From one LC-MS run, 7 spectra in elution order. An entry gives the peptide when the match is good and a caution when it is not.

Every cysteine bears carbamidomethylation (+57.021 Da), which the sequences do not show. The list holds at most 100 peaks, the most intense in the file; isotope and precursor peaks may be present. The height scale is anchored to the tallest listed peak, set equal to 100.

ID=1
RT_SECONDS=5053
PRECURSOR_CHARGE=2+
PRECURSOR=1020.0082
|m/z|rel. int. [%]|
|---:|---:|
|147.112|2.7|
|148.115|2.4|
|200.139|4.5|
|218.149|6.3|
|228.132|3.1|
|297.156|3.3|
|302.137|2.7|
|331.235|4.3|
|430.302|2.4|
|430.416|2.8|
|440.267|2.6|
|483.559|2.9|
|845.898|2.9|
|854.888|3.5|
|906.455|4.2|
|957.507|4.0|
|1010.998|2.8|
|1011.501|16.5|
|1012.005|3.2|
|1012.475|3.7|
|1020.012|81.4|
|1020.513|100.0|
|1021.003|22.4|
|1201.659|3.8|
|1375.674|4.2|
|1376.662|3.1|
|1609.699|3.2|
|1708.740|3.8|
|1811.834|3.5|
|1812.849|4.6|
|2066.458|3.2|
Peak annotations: [(147.112, "y1"), (218.149, "y2"), (331.235, "y3"), (430.302, "y4"), (1375.674, "y12"), (906.455, "y16^2"), (228.132, "b2"), (1609.699, "b14"), (297.156, "b3-H2O"), (200.139, "a2"), (1010.998, "parent-H2O^2"), (1011.501, "parent-NH3^2"), (1012.005, "parent-NH3^2 isotope")]
Top hit: QVSFTTPYYENSAVVIAK and a sodium ion in place of a proton (+21.982 Da), position not fixed by the fragments (possible)

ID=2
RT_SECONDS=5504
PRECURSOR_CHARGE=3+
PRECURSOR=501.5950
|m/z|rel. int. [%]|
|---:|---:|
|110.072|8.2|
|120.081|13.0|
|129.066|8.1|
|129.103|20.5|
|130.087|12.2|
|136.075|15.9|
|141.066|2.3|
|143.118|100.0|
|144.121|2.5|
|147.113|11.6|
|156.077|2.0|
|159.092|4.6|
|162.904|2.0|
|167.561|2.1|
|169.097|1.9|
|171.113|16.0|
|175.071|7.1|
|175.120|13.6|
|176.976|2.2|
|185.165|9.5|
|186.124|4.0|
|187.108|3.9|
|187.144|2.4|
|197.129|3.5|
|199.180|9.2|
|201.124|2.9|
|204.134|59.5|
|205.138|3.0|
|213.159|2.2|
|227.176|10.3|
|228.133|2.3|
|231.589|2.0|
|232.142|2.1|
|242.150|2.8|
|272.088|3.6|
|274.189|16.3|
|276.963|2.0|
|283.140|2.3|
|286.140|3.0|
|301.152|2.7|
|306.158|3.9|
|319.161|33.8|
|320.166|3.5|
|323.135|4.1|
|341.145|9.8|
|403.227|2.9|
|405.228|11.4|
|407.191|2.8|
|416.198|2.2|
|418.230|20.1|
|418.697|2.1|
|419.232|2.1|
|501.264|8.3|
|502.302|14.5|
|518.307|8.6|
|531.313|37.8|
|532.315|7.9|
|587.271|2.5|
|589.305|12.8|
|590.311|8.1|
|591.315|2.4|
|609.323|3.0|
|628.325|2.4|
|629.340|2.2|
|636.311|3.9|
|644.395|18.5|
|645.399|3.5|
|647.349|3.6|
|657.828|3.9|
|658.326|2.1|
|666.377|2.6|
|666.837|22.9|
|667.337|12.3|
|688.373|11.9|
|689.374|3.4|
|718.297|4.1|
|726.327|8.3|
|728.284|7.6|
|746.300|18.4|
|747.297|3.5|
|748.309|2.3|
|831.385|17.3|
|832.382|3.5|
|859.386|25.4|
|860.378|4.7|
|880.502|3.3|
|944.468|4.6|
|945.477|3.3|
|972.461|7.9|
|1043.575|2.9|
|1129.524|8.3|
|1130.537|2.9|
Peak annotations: no assignments
Top hit: no reliable match

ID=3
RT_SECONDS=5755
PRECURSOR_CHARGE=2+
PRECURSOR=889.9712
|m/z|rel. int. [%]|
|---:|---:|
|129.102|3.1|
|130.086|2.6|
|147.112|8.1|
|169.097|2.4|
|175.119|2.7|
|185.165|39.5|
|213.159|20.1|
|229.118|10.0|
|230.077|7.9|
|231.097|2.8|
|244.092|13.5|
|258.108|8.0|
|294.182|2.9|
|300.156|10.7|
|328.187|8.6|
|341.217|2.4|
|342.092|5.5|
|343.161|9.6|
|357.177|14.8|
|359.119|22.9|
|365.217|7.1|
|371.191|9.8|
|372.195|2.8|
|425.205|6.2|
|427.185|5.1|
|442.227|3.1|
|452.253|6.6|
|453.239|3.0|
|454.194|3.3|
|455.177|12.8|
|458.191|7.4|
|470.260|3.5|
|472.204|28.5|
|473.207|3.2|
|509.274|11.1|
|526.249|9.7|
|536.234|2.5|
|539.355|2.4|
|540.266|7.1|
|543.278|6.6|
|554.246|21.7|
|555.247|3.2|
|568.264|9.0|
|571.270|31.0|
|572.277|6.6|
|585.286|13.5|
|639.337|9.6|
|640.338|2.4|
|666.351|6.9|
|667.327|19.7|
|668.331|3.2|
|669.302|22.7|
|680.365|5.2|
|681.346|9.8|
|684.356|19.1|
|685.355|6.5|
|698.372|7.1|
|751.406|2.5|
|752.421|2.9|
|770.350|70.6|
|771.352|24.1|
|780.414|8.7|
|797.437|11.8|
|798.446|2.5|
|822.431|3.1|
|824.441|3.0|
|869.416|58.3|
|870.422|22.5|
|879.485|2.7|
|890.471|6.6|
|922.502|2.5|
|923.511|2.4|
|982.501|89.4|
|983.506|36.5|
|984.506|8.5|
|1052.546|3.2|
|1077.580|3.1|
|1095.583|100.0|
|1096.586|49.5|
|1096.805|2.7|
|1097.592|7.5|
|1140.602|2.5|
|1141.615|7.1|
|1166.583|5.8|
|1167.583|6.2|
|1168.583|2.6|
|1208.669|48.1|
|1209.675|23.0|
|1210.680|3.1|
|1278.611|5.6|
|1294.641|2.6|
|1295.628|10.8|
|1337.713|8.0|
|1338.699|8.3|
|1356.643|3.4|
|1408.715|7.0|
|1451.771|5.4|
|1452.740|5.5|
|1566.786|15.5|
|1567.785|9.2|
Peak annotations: [(147.112, "y1"), (294.182, "y2"), (365.217, "y3"), (452.253, "y4"), (509.274, "y5"), (669.302, "y6"), (770.350, "y7"), (869.416, "y8"), (982.501, "y9"), (1095.583, "y10"), (1208.669, "y11"), (1337.713, "y12"), (1451.771, "y13"), (1566.786, "y14"), (213.159, "b2"), (328.187, "b3"), (442.227, "b4"), (571.270, "b5"), (684.356, "b6"), (797.437, "b7"), (129.102, "y1-H2O"), (130.086, "y1-NH3"), (1077.580, "y10-H2O"), (425.205, "b4-NH3"), (554.246, "b5-NH3"), (666.351, "b6-H2O"), (667.327, "b6-NH3"), (780.414, "b7-NH3"), (185.165, "a2"), (543.278, "a5"), (229.118, "int(LN(deam))"), (230.077, "int(N(deam)N)"), (244.092, "int(NE)"), (343.161, "int(LN(deam)N)"), (357.177, "int(NEI)"), (359.119, "int(N(deam)NE)"), (470.260, "int(NEII)"), (472.204, "int(LN(deam)NE)"), (473.207, "int(LN(deam)NE) isotope"), (555.247, "b5-NH3 isotope"), (572.277, "b5 isotope"), (668.331, "b6-NH3 isotope"), (685.355, "b6 isotope"), (771.352, "y7 isotope"), (798.446, "b7 isotope"), (870.422, "y8 isotope"), (983.506, "y9 isotope"), (984.506, "y9 2nd isotope"), (1096.586, "y10 isotope"), (1097.592, "y10 2nd isotope"), (1209.675, "y11 isotope"), (1210.680, "y11 2nd isotope"), (1567.785, "y14 isotope")]
Top hit: VLN(deam)NEIILVTCGSAFK (possible); else VLNN(deam)EIILVTCGSAFK (possible)
The site of the modification is ambiguous.

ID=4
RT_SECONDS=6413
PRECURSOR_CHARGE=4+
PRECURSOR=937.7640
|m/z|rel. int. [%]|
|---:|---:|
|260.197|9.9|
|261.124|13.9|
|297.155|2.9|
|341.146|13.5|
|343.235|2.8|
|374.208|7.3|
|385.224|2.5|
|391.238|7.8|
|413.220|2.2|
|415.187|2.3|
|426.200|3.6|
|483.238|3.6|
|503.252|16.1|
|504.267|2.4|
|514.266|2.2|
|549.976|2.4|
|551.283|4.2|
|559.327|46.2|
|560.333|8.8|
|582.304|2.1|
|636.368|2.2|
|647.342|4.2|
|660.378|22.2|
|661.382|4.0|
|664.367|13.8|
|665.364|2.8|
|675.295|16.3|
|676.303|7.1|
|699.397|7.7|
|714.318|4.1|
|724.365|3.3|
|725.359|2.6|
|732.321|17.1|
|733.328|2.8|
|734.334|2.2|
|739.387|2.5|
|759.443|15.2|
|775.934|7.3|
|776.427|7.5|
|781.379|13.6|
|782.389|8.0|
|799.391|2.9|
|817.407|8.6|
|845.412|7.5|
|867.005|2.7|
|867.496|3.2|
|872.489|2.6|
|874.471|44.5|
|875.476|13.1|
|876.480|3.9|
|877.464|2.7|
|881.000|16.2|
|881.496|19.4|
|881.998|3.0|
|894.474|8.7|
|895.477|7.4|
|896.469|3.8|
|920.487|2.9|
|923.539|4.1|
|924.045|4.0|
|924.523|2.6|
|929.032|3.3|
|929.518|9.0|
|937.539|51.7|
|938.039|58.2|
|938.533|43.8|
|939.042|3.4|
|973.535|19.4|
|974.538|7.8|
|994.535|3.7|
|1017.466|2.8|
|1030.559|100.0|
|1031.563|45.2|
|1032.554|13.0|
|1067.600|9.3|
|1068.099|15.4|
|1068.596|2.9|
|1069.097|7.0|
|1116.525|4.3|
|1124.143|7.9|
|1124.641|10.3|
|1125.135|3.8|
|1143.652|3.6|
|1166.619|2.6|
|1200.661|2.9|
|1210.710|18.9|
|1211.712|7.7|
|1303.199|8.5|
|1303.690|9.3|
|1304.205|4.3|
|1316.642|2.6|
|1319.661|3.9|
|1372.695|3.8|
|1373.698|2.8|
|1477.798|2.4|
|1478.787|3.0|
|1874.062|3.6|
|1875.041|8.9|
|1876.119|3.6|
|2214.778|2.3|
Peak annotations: [(260.197, "y2"), (391.238, "y3"), (559.327, "y5"), (660.378, "y6"), (759.443, "y7"), (874.471, "y8"), (973.535, "y9"), (1030.559, "y10"), (1143.652, "y11"), (1200.661, "y12"), (1372.695, "y14"), (994.535, "y19^2"), (877.464, "y33^4"), (343.235, "b3"), (699.397, "b6"), (1210.710, "b11"), (775.934, "b14^2"), (549.976, "b15^3"), (881.000, "b16^2"), (1874.062, "b17"), (1067.600, "b19^2"), (1124.143, "b20^2"), (1303.199, "b24^2"), (374.208, "y3-NH3"), (739.387, "b7-NH3"), (867.496, "b8-NH3"), (872.489, "b16-NH3^2"), (929.032, "b17-NH3^2"), (261.124, "int(PY)"), (341.146, "int(PEN)"), (413.220, "int(PAML)"), (503.252, "int(PYIE)"), (551.283, "int(PENPI)"), (664.367, "int(PENPII)"), (675.295, "int(PYIEGD)"), (560.333, "y5 isotope"), (661.382, "y6 isotope"), (676.303, "int(PYIEGD) isotope"), (875.476, "y8 isotope"), (876.480, "y8 2nd isotope"), (881.496, "b16^2 isotope"), (881.998, "b16^2 2nd isotope"), (974.538, "y9 isotope"), (1031.563, "y10 isotope"), (1068.099, "b19^2 isotope"), (1068.596, "b19^2 2nd isotope"), (1069.097, "b19^2 3rd isotope"), (1124.641, "b20^2 isotope"), (1125.135, "b20^2 2nd isotope"), (1211.712, "b11 isotope"), (1303.690, "b24^2 isotope"), (1373.698, "y14 isotope")]
Top hit: KITLQN(deam)GKLNVPENPIIPYIEGDGIGVDVTPAMLK (confident)
PTMs: deamidation on N6

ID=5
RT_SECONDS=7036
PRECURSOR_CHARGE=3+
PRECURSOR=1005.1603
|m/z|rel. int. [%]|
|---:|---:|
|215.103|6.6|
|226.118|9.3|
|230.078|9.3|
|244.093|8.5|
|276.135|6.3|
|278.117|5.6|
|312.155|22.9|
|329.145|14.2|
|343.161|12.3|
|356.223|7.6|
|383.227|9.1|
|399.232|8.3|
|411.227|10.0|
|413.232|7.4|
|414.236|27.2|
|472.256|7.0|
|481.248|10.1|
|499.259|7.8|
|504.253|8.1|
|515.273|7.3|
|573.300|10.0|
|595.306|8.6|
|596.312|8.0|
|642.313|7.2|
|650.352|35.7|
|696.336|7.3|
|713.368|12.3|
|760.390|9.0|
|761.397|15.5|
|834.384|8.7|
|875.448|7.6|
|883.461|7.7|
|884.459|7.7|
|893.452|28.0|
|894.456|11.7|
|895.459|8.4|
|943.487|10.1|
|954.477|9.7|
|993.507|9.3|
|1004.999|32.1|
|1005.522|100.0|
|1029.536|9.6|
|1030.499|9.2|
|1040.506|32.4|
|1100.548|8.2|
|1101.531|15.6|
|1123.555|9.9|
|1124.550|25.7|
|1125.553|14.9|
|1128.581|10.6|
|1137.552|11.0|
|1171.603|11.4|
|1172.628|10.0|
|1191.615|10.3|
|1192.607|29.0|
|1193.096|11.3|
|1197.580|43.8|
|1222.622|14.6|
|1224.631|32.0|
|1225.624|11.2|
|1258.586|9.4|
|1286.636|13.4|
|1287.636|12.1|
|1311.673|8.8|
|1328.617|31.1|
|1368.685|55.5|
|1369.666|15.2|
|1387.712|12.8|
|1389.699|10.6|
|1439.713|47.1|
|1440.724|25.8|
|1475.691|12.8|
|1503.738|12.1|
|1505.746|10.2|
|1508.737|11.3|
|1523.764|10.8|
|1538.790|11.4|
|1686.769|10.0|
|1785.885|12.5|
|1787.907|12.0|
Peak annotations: [(650.352, "y5"), (893.452, "y7"), (1040.506, "y8"), (1224.631, "y10"), (1311.673, "y11"), (1368.685, "y12"), (1439.713, "y13"), (1538.790, "y14"), (1030.499, "y19^2"), (1101.531, "y21^2"), (1286.636, "y25^2"), (215.103, "b2"), (329.145, "b3"), (499.259, "b5"), (883.461, "b9"), (954.477, "b10"), (1197.580, "b13"), (1328.617, "b14"), (1475.691, "b15"), (760.390, "y6-H2O"), (761.397, "y6-NH3"), (481.248, "b5-H2O"), (993.507, "b11-H2O"), (226.118, "int(QP)"), (230.078, "int(N(deam)N)"), (244.093, "int(DQ)"), (343.161, "int(N(deam)NI)"), (884.459, "b9 isotope"), (894.456, "y7 isotope"), (895.459, "y7 2nd isotope"), (1225.624, "y10 isotope"), (1440.724, "y13 isotope")]
Top hit: VN(deam)NIGEIAAAGADMFVAGSAIFDQPDYKK (probable)
PTMs: deamidation on N2

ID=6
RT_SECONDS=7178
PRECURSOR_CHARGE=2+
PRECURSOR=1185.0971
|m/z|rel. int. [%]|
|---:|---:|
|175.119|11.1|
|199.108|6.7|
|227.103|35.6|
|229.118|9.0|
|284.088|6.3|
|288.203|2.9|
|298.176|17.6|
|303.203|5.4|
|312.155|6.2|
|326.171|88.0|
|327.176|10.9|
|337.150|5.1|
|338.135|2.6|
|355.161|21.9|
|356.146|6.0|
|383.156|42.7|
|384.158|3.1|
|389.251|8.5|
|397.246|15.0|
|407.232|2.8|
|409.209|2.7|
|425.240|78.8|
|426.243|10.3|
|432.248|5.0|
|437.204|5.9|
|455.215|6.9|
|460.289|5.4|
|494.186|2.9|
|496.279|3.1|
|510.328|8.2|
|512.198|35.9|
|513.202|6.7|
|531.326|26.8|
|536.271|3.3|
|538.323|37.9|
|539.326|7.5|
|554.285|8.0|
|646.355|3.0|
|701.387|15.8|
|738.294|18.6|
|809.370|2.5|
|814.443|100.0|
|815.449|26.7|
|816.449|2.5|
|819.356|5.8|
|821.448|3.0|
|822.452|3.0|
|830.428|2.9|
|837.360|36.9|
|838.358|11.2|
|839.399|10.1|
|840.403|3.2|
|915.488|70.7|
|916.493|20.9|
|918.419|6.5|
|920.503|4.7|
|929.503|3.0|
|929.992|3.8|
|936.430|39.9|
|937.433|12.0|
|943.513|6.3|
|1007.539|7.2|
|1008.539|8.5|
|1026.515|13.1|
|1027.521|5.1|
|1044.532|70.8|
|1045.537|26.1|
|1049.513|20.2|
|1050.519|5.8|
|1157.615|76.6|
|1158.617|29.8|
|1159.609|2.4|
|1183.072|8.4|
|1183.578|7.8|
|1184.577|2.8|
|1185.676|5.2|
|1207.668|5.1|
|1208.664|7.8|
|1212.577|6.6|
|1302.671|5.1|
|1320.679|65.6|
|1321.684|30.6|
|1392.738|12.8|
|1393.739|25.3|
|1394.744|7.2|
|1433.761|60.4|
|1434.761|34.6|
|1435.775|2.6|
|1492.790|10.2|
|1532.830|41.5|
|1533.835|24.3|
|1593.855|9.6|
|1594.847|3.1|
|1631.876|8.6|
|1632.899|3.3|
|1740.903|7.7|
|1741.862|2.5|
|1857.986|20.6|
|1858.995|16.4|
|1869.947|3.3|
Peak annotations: [(175.119, "y1"), (288.203, "y2"), (389.251, "y3"), (460.289, "y4"), (531.326, "y5"), (646.355, "y6"), (814.443, "y8"), (915.488, "y9"), (1044.532, "y10"), (1157.615, "y11"), (1320.679, "y12"), (1433.761, "y13"), (1532.830, "y14"), (1857.986, "y17"), (929.503, "y17^2"), (284.088, "b3"), (383.156, "b4"), (512.198, "b5"), (738.294, "b7"), (837.360, "b8"), (936.430, "b9"), (1049.513, "b10"), (1212.577, "b11"), (1026.515, "y10-H2O"), (1302.671, "y12-H2O"), (920.503, "y17-H2O^2"), (494.186, "b5-H2O"), (819.356, "b8-H2O"), (918.419, "b9-H2O"), (355.161, "a4"), (809.370, "a8"), (1184.577, "a11"), (199.108, "int(TP)"), (227.103, "int(EP)"), (229.118, "int(VE)"), (326.171, "int(VEP)"), (338.135, "int(EPE-H2O)"), (356.146, "int(EPE)"), (425.240, "int(PEVV)"), (455.215, "int(VEPE)"), (538.323, "int(PEVVL)"), (701.387, "int(PEVVLY)"), (327.176, "int(VEP) isotope"), (384.158, "b4 isotope"), (426.243, "int(PEVV) isotope"), (513.202, "b5 isotope"), (539.326, "int(PEVVL) isotope"), (815.449, "y8 isotope"), (816.449, "y8 2nd isotope"), (838.358, "b8 isotope"), (916.493, "y9 isotope"), (937.433, "b9 isotope"), (1027.521, "y10-H2O isotope"), (1045.537, "y10 isotope"), (1050.519, "b10 isotope"), (1158.617, "y11 isotope"), (1321.684, "y12 isotope"), (1434.761, "y13 isotope"), (1435.775, "y13 2nd isotope"), (1533.835, "y14 isotope"), (1858.995, "y17 isotope")]
Top hit: EN(-nh3)GVEPEVVLYLETPADAATLR (likely)

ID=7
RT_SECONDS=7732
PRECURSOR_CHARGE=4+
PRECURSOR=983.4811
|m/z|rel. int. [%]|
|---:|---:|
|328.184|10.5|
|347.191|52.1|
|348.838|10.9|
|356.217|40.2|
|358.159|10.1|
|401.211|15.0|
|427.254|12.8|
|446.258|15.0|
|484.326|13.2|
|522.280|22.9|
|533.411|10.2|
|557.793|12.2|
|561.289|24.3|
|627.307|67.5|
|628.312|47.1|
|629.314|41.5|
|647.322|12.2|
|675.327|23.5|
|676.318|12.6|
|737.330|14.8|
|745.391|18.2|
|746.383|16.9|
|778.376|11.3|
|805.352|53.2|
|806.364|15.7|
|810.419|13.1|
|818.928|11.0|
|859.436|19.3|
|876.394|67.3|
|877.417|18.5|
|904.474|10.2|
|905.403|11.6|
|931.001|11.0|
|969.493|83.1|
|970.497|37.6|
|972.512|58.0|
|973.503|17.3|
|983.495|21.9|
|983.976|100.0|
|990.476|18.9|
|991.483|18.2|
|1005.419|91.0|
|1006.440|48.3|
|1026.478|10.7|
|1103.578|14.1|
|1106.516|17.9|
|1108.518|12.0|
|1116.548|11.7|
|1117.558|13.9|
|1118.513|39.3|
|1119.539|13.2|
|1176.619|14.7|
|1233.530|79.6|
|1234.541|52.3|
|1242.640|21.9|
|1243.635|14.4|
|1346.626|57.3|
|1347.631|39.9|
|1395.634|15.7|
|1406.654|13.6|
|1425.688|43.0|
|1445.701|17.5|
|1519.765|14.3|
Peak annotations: [(347.191, "y3"), (446.258, "y4"), (561.289, "y5"), (805.352, "y7"), (876.394, "y8"), (1005.419, "y9"), (1118.513, "y10"), (1233.530, "y11"), (1346.626, "y12"), (1445.701, "y13"), (745.391, "b7"), (859.436, "b8"), (972.512, "b9"), (1242.640, "b12"), (328.184, "int(VID)"), (358.159, "int(DIE)"), (427.254, "int(VVID)"), (1234.541, "y11 isotope"), (1243.635, "b12 isotope"), (1347.631, "y12 isotope")]
Top hit: IFAEQGVNIAAQYLQ(deam)TSAQMGYVVIDIEADEDVAEK as its M+1 isotope (unlikely); else IFAEQGVNIAAQYLQTSAQ(deam)MGYVVIDIEADEDVAEK as its M+1 isotope (unlikely); else IFAEQGVNIAAQYLQTSAQMGYVVIDIEADEDVAEK as its M+2 isotope (unlikely); else IFAEQGVNIAAQ(deam)YLQTSAQMGYVVIDIEADEDVAEK as its M+1 isotope (unlikely)
A deamidated peptide is hard to tell from a heavier isotope of the unmodified one.

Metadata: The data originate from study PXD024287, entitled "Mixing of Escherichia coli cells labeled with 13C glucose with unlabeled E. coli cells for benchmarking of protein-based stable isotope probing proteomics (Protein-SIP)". Taxonomy: Escherichia coli. Benchmark for protein-based stable isotope probing (Protein-SIP) algorithms. Escherichia coli was grown to near-complete labeling on M9 glucose in which 1% or 10% of the glucose was single-carbon (13C2) or fully labeled (13C1-6) 13C glucose, in triplicate cultures. Labeled cells were then mixed with unlabeled cells at fixed ratios (50% to 99% unlabeled) to test quantification of partial labeling. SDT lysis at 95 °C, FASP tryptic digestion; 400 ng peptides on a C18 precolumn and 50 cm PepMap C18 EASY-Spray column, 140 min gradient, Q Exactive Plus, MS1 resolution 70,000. Conditions of this sample: strain: K-12; material: cell pellet; medium: M9 minimal medium with glucose. The peptides result from digestion with trypsin. Acquisition: HCD on Q Exactive Plus.